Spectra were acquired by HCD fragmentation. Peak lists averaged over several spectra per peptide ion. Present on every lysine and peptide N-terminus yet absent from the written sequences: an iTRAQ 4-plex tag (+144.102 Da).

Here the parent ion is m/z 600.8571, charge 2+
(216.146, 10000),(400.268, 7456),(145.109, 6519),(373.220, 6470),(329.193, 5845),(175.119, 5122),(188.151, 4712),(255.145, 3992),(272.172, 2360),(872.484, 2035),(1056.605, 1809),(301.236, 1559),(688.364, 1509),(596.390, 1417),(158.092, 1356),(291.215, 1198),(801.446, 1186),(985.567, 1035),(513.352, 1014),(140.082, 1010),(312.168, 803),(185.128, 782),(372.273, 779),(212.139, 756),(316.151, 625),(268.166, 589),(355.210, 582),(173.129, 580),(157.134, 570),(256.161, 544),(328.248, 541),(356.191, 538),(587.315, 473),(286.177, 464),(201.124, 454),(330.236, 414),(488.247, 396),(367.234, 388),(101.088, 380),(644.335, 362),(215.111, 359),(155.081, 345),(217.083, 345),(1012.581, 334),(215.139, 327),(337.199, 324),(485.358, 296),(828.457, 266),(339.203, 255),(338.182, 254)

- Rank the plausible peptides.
  AIALTVDTPR, 0.99

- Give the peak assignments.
  y1 = 175.119, y2 = 272.172, y3 = 373.220, y4 = 488.247, y5 = 587.315, y6 = 688.364, y7 = 801.446, y8 = 872.484, y9 = 985.567, b1 = 216.146, b3 = 400.268, b4 = 513.352, y1-NH3 = 158.092, y2-NH3 = 255.145, y3-H2O = 355.210, y3-NH3 = 356.191, b5-H2O = 596.390, a1 = 188.151, a2 = 301.236, a3 = 372.273, a4 = 485.358, IA-CO internal = 157.134, TV-CO internal = 173.129, IA internal = 185.128, TV internal = 201.124, LT internal = 215.139, DT internal = 217.083, ALT-H2O internal = 268.166, ALT internal = 286.177, TVD internal = 316.151, whole tag = 145.109

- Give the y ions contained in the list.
  y1, y2, y3, y4, y5, y6, y7, y8 and y9.